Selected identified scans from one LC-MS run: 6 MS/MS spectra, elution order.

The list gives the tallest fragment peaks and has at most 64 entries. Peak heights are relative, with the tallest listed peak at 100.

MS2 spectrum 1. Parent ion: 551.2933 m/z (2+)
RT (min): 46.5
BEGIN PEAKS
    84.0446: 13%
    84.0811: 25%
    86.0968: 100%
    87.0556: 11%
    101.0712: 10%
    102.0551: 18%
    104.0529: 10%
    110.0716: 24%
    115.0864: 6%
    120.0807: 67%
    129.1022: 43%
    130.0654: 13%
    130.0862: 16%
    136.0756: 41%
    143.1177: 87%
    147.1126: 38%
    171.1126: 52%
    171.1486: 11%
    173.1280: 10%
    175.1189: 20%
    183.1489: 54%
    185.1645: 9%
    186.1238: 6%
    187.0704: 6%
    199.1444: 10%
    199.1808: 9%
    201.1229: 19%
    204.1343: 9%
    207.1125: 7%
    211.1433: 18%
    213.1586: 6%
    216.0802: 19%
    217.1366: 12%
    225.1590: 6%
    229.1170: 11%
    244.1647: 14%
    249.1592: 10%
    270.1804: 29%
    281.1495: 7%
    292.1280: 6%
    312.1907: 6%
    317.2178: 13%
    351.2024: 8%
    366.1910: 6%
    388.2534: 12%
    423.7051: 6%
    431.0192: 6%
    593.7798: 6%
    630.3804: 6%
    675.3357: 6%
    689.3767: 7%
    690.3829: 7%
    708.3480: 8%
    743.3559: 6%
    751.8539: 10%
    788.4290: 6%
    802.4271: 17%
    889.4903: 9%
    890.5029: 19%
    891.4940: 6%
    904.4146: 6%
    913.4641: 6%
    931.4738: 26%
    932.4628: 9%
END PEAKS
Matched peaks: 147.1126 is y1 +K, 317.2178 is y3 +GI, 388.2534 is y4 +A, 630.3804 is y6 +EL, 802.4271 is y8 +GD, 931.4738 is y9 +E, 171.1126 is b2 +AV, 129.1022 is y1-18, 130.0862 is y1-17, 913.4641 is y9-18, 143.1177 is a2, 84.0446 is immonium E-18, 84.0811 is immonium K-17, 86.0968 is immonium L/I, 102.0551 is immonium E
Assignment: AVEGDELAGIK
Chance of being right: 0.99
Molecular formula: C47H80N12O18 | Calculated mass: 1100.5714 Da

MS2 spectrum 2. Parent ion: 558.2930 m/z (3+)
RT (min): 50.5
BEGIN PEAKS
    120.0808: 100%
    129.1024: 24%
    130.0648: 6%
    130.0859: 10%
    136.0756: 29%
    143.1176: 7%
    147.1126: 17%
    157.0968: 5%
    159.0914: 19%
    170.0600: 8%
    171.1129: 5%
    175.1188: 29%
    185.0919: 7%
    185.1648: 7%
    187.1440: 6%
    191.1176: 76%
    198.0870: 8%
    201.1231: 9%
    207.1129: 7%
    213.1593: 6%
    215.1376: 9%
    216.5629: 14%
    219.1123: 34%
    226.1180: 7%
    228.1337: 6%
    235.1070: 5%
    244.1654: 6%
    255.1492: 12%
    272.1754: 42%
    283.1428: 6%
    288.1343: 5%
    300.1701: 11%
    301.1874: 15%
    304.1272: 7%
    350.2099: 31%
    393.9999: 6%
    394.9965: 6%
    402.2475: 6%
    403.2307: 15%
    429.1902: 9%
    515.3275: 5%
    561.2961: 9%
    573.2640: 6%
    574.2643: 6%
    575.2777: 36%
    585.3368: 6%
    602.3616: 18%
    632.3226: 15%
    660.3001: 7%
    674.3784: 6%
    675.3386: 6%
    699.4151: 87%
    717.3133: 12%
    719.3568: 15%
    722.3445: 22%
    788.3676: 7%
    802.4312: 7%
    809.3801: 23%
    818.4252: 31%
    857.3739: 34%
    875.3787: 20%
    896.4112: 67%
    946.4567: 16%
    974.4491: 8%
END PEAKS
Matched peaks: 175.1188 is y1 +R, 402.2475 is y3 +LN, 515.3275 is y4 +I, 602.3616 is y5 +S, 699.4151 is y6 +P, 350.2099 is y6^2+, 573.2640 is b5, 660.3001 is b6 +S, 717.3133 is b7 +G, 788.3676 is b8 +A, 875.3787 is b9 +S, 974.4491 is b10 +V, 585.3368 is y5-17, 857.3739 is b9-18, 429.1902 is b9-18^2+, 946.4567 is a10
Assignment: RGTEESGASVPSILNR
Chance of being right: 0.99
Molecular formula: C68H117N23O26 | Calculated mass: 1671.8540 Da

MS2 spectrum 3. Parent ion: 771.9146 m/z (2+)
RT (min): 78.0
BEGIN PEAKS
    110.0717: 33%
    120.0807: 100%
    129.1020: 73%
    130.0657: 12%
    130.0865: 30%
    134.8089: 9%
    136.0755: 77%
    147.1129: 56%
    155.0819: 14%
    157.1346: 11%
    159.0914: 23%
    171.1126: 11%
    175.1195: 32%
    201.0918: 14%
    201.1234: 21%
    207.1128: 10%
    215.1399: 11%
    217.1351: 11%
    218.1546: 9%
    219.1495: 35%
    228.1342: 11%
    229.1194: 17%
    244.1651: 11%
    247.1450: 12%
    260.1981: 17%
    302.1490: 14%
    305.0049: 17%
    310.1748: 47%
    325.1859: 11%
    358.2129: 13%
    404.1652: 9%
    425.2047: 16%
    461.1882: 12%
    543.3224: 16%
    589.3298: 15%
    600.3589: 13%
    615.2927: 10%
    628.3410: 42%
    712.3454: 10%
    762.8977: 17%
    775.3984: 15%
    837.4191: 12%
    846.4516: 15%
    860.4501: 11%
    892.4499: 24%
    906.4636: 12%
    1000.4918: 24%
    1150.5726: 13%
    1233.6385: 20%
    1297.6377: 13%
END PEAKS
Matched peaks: 147.1129 is y1 +K, 310.1748 is y2 +Y, 425.2047 is y3 +D, 837.4191 is y7, 1000.4918 is y8 +Y, 543.3224 is b5, 892.4499 is b8 +YAD, 1233.6385 is b11 +ILD, 129.1020 is y1-18, 130.0865 is y1-17, 762.8977 is parent-18^2+, 155.0819 is int GP, 302.1490 is int GPF, 358.2129 is int PFI, 120.0807 is immonium F, 136.0755 is immonium Y
Assignment: KGPFIYADILDYK
Chance of being right: 0.99
Molecular formula: C75H111N15O20 | Calculated mass: 1541.8130 Da

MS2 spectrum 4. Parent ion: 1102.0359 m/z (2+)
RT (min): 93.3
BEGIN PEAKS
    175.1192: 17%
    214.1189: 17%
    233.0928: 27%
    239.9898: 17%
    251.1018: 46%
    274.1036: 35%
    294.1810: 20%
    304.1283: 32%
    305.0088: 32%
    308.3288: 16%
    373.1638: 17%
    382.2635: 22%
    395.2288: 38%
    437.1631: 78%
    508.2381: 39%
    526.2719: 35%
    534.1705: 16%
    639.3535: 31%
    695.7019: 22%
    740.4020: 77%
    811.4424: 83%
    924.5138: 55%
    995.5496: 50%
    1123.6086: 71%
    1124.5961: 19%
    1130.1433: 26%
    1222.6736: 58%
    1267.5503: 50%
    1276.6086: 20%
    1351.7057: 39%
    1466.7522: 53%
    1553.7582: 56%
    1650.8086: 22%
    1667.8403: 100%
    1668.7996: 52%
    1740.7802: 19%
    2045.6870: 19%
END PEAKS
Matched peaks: 294.1810 is y2 +FK, 395.2288 is y3 +T, 526.2719 is y4 +M, 639.3535 is y5 +L, 740.4020 is y6 +T, 811.4424 is y7 +A, 924.5138 is y8 +L, 995.5496 is y9 +A, 1123.6086 is y10 +Q, 1222.6736 is y11 +V, 1351.7057 is y12 +E, 1466.7522 is y13 +D, 1553.7582 is y14 +S, 1667.8403 is y15 +N, 251.1018 is b2 +YS, 437.1631 is b4 +AD, 1650.8086 is y15-17, 233.0928 is b2-18, 304.1283 is b3-18, 214.1189 is int VN, 274.1036 is int SAD
Assignment: YSADVNSDEVQALATLMTFK
Chance of being right: 0.99
Molecular formula: C96H151N23O34S | Calculated mass: 2202.0515 Da

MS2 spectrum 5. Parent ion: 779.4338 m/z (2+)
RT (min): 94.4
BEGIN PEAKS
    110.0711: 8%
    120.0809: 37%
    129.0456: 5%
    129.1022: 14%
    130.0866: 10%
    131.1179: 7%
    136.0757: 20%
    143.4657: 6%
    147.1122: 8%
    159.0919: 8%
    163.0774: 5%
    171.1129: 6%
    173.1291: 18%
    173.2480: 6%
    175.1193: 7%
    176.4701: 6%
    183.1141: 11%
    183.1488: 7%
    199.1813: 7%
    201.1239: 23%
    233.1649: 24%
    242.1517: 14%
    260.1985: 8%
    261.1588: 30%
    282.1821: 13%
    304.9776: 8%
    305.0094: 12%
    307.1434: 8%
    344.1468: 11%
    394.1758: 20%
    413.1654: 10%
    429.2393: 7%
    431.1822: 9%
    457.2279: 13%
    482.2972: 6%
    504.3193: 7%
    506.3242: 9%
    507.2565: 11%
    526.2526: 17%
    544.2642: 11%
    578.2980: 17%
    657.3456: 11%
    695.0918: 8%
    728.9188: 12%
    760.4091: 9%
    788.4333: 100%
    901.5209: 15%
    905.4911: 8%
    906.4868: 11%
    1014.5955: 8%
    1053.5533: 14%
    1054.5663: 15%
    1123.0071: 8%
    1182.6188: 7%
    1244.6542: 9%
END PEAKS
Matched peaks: 147.1122 is y1 +K, 307.1434 is y2 +C[+57.0215], 394.1758 is y3 +S, 507.2565 is y4 +L, 578.2980 is y5 +A, 788.4333 is y7 +PI, 901.5209 is y8 +I, 1014.5955 is y9 +L, 1244.6542 is y11 +DD, 201.1239 is b2 +IS, 429.2393 is b4 +LD, 544.2642 is b5 +D, 657.3456 is b6 +L, 129.1022 is y1-18, 130.0866 is y1-17, 183.1141 is b2-18, 526.2526 is b5-18, 173.1291 is a2, 282.1821 is int PIA, 344.1468 is int LDD, 457.2279 is int LDDL, 482.2972 is int PIALS
Assignment: ISLDDLIPIALSC[+57.0215]K
Chance of being right: 0.99
Molecular formula: C69H120N16O22S | Calculated mass: 1556.8484 Da

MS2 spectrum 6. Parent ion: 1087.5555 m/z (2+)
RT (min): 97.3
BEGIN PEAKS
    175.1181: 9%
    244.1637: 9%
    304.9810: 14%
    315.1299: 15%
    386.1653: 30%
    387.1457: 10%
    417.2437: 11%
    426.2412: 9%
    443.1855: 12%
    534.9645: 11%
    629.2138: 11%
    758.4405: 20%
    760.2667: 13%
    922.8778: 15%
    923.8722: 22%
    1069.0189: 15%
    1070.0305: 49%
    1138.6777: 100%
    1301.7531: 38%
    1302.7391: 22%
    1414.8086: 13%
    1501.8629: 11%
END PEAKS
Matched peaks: 175.1181 is y1 +R, 417.2437 is y3 +EL, 758.4405 is y6 +LID, 1138.6777 is y10, 1301.7531 is y11 +Y, 1414.8086 is y12 +L, 1501.8629 is y13 +S, 315.1299 is b3 +[+42.0106]-ASN, 386.1653 is b4 +A, 443.1855 is b5 +G, 760.2667 is b8 +DDS
Assignment: [+42.0106]-ASNAGDDSLYPIAVLIDELR
Chance of being right: 0.99
Molecular formula: C95H152N24O34 | Calculated mass: 2173.0903 Da

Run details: Digestion: trypsin. Acquisition details: instrument Q Exactive HF-X, fragmentation HCD.